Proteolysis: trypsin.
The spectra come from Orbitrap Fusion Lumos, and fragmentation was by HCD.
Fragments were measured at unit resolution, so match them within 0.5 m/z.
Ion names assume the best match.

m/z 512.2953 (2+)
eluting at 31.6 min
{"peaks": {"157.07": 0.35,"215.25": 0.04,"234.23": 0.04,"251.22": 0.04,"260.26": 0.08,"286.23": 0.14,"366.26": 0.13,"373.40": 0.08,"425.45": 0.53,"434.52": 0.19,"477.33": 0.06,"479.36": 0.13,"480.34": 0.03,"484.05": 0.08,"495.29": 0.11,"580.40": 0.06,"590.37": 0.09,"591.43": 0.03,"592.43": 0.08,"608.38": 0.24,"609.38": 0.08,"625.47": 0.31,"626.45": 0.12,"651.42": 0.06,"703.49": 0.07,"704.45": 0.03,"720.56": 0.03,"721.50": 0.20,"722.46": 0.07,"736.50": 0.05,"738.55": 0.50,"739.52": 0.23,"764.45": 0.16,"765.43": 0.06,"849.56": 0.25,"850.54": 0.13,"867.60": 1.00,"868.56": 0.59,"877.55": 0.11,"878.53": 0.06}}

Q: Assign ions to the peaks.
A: y2 +IK = 260.26, y3 +L = 373.40, y5 +DH = 625.47, y6 +L = 738.55, y7 +E = 867.60, y7²⁺ = 434.52, y8²⁺ +V = 484.05, b2 +GV = 157.07, b3 +E = 286.23, b6 +LDH = 651.42, b7 +L = 764.45, b8 +I = 877.55, y5-NH3 = 608.38, y6-H2O = 720.56, y6-NH3 = 721.50, y7-H2O²⁺ = 425.45, a7 = 736.50, y7-H2O or a8 = 849.56, y5-NH3 M+1 = 609.38, y5 M+1 = 626.45, y6-NH3 M+1 = 722.46, y6 M+1 = 739.52, b7 M+1 = 765.43, y7 M+1 = 868.56, b8 M+1 = 878.53

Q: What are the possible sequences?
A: {"GVELDHLIK": "99%"}

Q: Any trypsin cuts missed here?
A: There are none.